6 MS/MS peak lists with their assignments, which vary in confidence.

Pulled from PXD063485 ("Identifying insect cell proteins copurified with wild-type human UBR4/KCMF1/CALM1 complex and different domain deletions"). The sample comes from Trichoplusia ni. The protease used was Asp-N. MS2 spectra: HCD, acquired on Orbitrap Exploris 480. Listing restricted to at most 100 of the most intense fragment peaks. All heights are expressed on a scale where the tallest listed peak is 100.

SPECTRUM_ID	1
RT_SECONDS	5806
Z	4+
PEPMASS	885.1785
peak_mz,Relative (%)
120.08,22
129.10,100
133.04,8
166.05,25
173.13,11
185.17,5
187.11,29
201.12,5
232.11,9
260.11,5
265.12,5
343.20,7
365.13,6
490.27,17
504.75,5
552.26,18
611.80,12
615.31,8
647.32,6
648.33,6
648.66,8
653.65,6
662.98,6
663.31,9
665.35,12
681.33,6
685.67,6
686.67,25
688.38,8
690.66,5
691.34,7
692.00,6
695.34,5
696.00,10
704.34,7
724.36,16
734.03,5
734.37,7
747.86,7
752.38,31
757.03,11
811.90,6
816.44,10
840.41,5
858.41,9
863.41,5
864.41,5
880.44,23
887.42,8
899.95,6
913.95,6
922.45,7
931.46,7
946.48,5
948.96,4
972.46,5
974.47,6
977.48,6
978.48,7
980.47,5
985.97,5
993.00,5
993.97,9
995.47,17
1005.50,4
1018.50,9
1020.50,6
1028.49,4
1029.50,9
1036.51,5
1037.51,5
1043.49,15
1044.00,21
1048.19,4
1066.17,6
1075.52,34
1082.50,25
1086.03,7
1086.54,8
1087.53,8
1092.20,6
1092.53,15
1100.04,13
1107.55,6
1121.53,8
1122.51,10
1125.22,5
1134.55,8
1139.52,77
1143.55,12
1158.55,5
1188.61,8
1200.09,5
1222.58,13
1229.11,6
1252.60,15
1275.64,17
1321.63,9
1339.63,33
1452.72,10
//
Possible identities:
#1 DVKFFENRAN[+0.9840]GQSKGFC[+57.0215]VISLGSDQSIRMVM[+15.9949]: 75%
#2 DVKFFEN[+0.9840]RANGQSKGFC[+57.0215]VISLGSDQSIRMVM[+15.9949]: 10%
Fragment ions for the leading candidate:
1139.52 → y10
1075.52 → y10-CH4SO
1339.63 → y12
752.38 → y6
187.11 → a2
1082.50 → y9
166.05 → y1
880.44 → y7
120.08 → imm. F
1044.00 → b18 2+ 13C
552.26 → y4
1275.64 → y12-CH4SO
490.27 → b4
995.47 → y8
1252.60 → y11
1043.49 → b18 2+
1100.04 → b19 2+
1222.58 → b10
611.80 → b10 2+
665.35 → y5
1143.55 → b20 2+
1122.51 → y10-NH3
1452.72 → y13
816.44 → y7-CH4SO
696.00 → b18 3+
993.97 → b17 2+
663.31 → b17 3+ 13C
232.11 → int(C[+57.0215]V-CO)
1321.63 → y12-H2O
1018.50 → b8-H2O
1134.55 → b20-H2O 2+
133.04 → imm. C(cam)
1121.53 → y10-H2O
688.38 → y6-CH4SO
1188.61 → y11-CH4SO
734.37 → y6-H2O
343.20 → b3
931.46 → y8-CH4SO
747.86 → b13 2+
704.34 → b12 2+
1107.55 → b9
662.98 → b17 3+
913.95 → b16 2+
648.33 → y5-NH3
365.13 → int(GFC[+57.0215])
811.90 → b14 2+
201.12 → y2-CH4SO
1200.09 → b21 2+
863.41 → y7-NH3
1158.55 → y21 2+
695.34 → b12-H2O 2+
265.12 → y2
1037.51 → b8 13C
1036.51 → b8
840.41 → b15 2+
260.11 → int(C[+57.0215]V)
1048.19 → b28 3+

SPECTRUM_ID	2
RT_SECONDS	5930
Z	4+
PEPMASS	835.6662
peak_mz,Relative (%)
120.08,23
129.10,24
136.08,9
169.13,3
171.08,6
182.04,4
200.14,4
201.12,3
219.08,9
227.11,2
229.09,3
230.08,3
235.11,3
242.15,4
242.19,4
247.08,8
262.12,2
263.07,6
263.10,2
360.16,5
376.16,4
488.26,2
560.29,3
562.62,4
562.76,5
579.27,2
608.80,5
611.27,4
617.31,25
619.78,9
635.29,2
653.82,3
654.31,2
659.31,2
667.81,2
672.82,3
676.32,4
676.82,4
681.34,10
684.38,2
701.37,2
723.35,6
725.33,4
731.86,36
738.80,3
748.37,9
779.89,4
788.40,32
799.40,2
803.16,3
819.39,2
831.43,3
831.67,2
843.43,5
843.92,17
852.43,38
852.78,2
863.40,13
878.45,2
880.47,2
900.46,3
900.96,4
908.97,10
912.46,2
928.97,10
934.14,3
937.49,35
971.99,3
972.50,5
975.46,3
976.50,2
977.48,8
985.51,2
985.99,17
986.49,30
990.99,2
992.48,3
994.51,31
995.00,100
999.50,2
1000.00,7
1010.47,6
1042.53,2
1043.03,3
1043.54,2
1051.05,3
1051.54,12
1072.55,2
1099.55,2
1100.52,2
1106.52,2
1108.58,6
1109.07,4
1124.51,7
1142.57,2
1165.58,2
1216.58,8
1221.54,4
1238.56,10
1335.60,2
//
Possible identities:
#1 DMLKM[+15.9949]LDFNNIN[+0.9840]GLQLTQPATQGGYGGRRN: 65%
#2 DMLKM[+15.9949]LDFNNINGLQLTQPATQGGYGGRRN isolated at M+1: 25%
Fragment ions for the leading candidate:
995.00 → y19 2+
852.43 → y16 2+
731.86 → y14 2+
937.49 → y18 2+
788.40 → y15 2+
986.49 → y19-NH3 2+
617.31 → y12 2+
120.08 → imm. F
843.92 → y16-NH3 2+
985.99 → y19-H2O 2+
863.40 → b7
1051.54 → y20 2+
1238.56 → b10
928.97 → y18-NH3 2+
681.34 → y13 2+
908.97 → y17 2+
136.08 → imm. Y
748.37 → b6
619.78 → b10 2+
219.08 → a2
247.08 → b2
1216.58 → y12-NH3
1124.51 → b9
1010.47 → b8
723.35 → y14-NH3 2+
562.76 → b9 2+
360.16 → b3
843.43 → y16-H2O 2+
608.80 → y12-NH3 2+
676.82 → b11 2+ 13C
676.32 → b11 2+
242.19 → int(LK)
1221.54 → b10-NH3
779.89 → y15-NH3 2+
900.96 → y17-NH3 2+ 13C
725.33 → b12-NH3 2+
242.15 → int(LQ)
611.27 → b10-NH3 2+
1043.03 → y20-NH3 2+
235.11 → int(DF-CO)
900.46 → y17-NH3 2+
672.82 → y13-NH3 2+
229.09 → int(NN)
263.10 → int(DF)
819.39 → y8-NH3
262.12 → int(FN)
701.37 → y20 3+
635.29 → b5
488.26 → b4
667.81 → b11-NH3 2+
1042.53 → y20-H2O 2+
684.38 → b6-CH4SO
1099.55 → y21-H2O 2+
799.40 → b7-CH4SO
1165.58 → y22 2+

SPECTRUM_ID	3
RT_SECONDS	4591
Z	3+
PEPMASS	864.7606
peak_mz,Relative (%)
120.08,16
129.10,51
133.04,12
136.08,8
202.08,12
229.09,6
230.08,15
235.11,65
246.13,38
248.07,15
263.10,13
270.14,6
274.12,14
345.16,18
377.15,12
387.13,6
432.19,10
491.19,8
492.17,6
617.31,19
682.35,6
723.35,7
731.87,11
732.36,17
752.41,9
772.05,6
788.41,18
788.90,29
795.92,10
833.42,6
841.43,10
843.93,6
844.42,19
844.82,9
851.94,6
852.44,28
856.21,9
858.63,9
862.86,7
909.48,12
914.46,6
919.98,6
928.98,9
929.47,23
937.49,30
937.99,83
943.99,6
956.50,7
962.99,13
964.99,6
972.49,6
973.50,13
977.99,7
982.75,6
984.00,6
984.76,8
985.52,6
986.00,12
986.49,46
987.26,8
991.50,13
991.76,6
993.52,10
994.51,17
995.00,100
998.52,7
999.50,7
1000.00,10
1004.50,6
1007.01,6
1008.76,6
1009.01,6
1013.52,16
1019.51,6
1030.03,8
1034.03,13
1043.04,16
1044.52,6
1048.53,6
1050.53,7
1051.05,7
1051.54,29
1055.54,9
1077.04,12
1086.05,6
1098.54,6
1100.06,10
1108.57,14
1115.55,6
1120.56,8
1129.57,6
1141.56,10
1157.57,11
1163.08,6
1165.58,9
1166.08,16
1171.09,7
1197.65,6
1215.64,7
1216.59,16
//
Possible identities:
#1 DFNNIN[+0.9840]GLQLTQPATQGGYGGRRN: 75%
Fragment ions:
995.00 → y19 2+
235.11 → a2
986.49 → y19-NH3 2+
937.49 → y18 2+
1051.54 → y20 2+
788.90 → y15 2+ 13C
852.44 → y16 2+
617.31 → y12 2+
788.41 → y15 2+
732.36 → y14 2+ 13C
1216.59 → y12-NH3
1043.04 → y20-NH3 2+
120.08 → imm. F
1166.08 → y22 2+ 13C
1108.57 → y21 2+
263.10 → b2
986.00 → y19-H2O 2+
377.15 → b3
731.87 → y14 2+
1100.06 → y21-NH3 2+
928.98 → y18-NH3 2+
1165.58 → y22 2+
491.19 → b4
136.08 → imm. Y
723.35 → y14-NH3 2+
843.93 → y16-NH3 2+
270.14 → int(PAT)

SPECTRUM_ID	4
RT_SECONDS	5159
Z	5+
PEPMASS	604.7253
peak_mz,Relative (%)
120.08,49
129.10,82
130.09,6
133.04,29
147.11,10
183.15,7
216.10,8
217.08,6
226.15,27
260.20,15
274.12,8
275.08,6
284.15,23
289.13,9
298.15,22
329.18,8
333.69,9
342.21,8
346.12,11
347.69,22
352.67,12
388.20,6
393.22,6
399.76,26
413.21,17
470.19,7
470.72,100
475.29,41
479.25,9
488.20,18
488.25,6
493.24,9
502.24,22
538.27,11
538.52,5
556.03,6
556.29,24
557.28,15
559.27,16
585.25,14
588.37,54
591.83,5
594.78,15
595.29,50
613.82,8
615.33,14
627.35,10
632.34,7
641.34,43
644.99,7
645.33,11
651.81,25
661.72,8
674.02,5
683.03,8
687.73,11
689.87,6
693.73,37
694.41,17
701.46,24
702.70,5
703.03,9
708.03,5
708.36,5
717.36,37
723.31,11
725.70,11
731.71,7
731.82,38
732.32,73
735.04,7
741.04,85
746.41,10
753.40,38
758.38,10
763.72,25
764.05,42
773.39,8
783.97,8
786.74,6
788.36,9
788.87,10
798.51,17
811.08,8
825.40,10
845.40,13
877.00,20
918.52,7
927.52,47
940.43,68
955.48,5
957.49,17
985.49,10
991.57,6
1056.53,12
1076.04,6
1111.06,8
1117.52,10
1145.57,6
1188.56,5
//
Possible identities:
#1 DSRVHVMDPKTGEILRGEEAPLLSQLK isolated at M+1: 99%
Modified residues: none | Chemical formula: C130H220N38O42S | Monoisotopic mass: 3017.5968 Da
Fragment ions:
470.72 → b8 2+
741.04 → b20 3+
129.10 → y1-H2O
940.43 → b8
588.37 → y5
595.29 → b5
927.52 → y17 2+
475.29 → y4
717.36 → b19 3+
693.73 → y19 3+
226.15 → int(PK)
399.76 → y7 2+
701.46 → y6
347.69 → b6 2+
298.15 → b5 2+
877.00 → y16 2+
798.51 → y7
413.21 → b7 2+
260.20 → y2
147.11 → y1
825.40 → b7
216.10 → int(SQ)
773.39 → b21 3+
1111.06 → b20 2+
329.18 → int(LSQ)
811.08 → b22 3+
783.97 → y14 2+
918.52 → y17-H2O 2+
130.09 → y1-NH3
991.57 → y18 2+

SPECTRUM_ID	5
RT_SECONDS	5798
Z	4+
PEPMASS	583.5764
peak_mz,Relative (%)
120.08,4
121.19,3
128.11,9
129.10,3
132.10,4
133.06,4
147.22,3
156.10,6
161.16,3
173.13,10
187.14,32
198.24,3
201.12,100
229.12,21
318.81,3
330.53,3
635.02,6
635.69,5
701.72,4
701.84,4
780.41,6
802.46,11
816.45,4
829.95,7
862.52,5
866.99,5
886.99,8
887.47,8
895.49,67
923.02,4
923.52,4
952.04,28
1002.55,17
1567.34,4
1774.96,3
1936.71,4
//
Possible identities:
#1 DIVTIGEC[+57.0215]RPLSKTIRFNVL: 90%
Modified residues: carbamidomethylation on C8 | Chemical formula: C103H175N29O30S | Monoisotopic mass: 2330.2780 Da | Precursor mass error: -0.7 ppm
Fragment ions:
201.12 → a2
895.49 → y15 2+
952.04 → y16 2+
229.12 → b2
1002.55 → y17 2+
802.46 → y13 2+
886.99 → y15-NH3 2+
635.02 → y16 3+
866.99 → y14 2+
862.52 → y7
132.10 → y1
120.08 → imm. F
701.72 → y18 3+

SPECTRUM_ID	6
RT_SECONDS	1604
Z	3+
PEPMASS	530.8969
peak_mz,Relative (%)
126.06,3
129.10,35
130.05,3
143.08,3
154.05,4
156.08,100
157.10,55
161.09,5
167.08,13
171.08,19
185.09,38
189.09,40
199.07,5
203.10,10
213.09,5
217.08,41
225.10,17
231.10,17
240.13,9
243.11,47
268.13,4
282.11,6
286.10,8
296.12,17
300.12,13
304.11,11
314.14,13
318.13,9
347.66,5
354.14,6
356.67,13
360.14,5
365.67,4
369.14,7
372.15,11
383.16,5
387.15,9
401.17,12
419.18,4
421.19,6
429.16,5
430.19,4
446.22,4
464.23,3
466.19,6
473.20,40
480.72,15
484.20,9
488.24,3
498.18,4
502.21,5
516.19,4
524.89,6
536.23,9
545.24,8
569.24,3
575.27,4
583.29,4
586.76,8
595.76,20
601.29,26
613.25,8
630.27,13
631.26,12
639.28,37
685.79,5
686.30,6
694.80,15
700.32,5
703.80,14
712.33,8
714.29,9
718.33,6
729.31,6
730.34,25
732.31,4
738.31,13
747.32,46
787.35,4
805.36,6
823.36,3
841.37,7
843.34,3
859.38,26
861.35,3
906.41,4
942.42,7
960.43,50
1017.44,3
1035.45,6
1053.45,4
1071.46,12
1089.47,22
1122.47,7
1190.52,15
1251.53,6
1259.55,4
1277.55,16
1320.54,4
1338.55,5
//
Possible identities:
#1 PSESTETEEKTESH: 99%
Modified residues: none | Chemical formula: C63H99N17O31 | Monoisotopic mass: 1589.6693 Da | Precursor mass error: -0.3 ppm
Fragment ions:
156.08 → y1
157.10 → a2
960.43 → y8
243.11 → y2
747.32 → y13 2+
217.08 → int(SE)
473.20 → y4
189.09 → int(ST)
185.09 → b2
639.28 → y11 2+
601.29 → y5
859.38 → y7
730.34 → y6
1089.47 → y9
595.76 → y10 2+
171.08 → int(ST-H2O)
231.10 → int(TE)
225.10 → y2-H2O
296.12 → b3-H2O
1277.55 → y11
694.80 → y12-H2O 2+
1190.52 → y10
480.72 → y8 2+
703.80 → y12 2+
167.08 → b2-H2O
630.27 → y11-H2O 2+
314.14 → b3
356.67 → y6-H2O 2+
738.31 → y13-H2O 2+
300.12 → int(EST-H2O)
1071.46 → y9-H2O
401.17 → b4
631.26 → b6
372.15 → y3
304.11 → int(SES)
203.10 → int(TE-CO)
484.20 → b5-H2O
536.23 → y9-H2O 2+
714.29 → b7-H2O
318.13 → int(EST)
586.76 → y10-H2O 2+
613.25 → b6-H2O
712.33 → y6-H2O
545.24 → y9 2+
286.10 → int(SES-H2O)
841.37 → y7-H2O
942.42 → y8-H2O
524.89 → p-H2O 3+
354.14 → y3-H2O
421.19 → y7-H2O 2+
360.14 → int(ETE)
383.16 → b4-H2O
502.21 → b5
213.09 → int(TE-H2O)
199.07 → int(SE-H2O)
161.09 → int(ST-CO)
365.67 → y6 2+
583.29 → y5-H2O
732.31 → b7
430.19 → y7 2+
419.18 → int(STET)
446.22 → int(KTES)
1259.55 → y11-H2O
843.34 → b8-H2O
488.24 → int(TEEK)
861.35 → b8